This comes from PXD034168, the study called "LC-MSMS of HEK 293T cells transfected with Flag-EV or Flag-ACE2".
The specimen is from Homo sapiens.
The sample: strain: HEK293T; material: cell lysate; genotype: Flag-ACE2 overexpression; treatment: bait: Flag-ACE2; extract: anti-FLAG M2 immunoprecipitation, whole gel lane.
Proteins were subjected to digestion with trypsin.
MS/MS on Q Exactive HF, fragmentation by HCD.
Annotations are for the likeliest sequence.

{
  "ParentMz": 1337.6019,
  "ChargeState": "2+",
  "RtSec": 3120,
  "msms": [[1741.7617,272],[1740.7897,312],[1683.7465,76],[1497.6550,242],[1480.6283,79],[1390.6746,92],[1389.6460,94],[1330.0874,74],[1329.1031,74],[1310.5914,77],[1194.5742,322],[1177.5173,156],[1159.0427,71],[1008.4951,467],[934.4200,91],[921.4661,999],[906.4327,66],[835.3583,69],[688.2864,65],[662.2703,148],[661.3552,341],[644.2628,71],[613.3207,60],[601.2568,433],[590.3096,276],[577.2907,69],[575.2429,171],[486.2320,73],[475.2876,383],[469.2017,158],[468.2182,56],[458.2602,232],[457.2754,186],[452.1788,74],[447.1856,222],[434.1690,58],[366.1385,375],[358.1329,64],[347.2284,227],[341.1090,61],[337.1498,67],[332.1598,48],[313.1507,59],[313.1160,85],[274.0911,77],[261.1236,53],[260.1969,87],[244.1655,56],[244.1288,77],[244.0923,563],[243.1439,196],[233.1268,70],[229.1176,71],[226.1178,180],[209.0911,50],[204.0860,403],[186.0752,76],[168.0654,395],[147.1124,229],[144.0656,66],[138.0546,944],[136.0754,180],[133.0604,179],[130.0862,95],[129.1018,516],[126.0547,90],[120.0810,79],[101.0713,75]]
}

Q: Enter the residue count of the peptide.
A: Length: 23 residues.

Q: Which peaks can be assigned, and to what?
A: y(1)+ 147.1124, y(2)+ 260.1969, y(3)+ 347.2284, y(4)+ 475.2876, y(5)+ 590.3096, y(6)+ 661.3552, y(8)+ 921.4661, y(9)+ 1008.4951, y(10)+ 1194.5742, y(14)+ 1683.7465, y(15)+ 1740.7897, y(20)++ 1159.0427, b(2)+ 244.0923, b(3)+ 358.1329, b(4)+ 486.2320, b(5)+ 601.2568, b(6)+ 688.2864, b(7)+ 835.3583, b(8)+ 934.4200, b(10)+ 1177.5173, b(13)+ 1480.6283, y(1)-H2O+ 129.1018, y(1)-NH3+ 130.0862, y(4)-H2O+ 457.2754, y(4)-NH3+ 458.2602, b(3)-NH3+ 341.1090, b(4)-H2O+ 468.2182, b(4)-NH3+ 469.2017, a(8)+ 906.4327, precursor-NH3++ 1329.1031, int(PY-CO) 233.1268, int(NK) 243.1439, int(KN[+0.9840]) 244.1288, int(PY) 261.1236, int(PYA) 332.1598, int(PYAD) 447.1856, int(PYADQ) 575.2429, Imm-Q 101.0713, Imm-F 120.0810, Imm-Y 136.0754

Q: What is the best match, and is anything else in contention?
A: DQNKN[+0.9840]SFVGWSTDWSPYADQSIK
Posterior probability: 0.99

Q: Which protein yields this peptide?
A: Angiotensin-converting enzyme 2 (ACE2, Q9BYF1), residues 597 to 619.

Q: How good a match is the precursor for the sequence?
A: m/z calculated: 1337.6064. Resulting error: -3.4 ppm.

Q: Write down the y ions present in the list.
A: y1, y2, y3, y4, y5, y6, y8, y9, y10, y14, y15 and y20.

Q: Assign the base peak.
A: The identity of the m/z 921.4661 peak is y(8)+: the last 8 residues (PYADQSIK), charge 1+.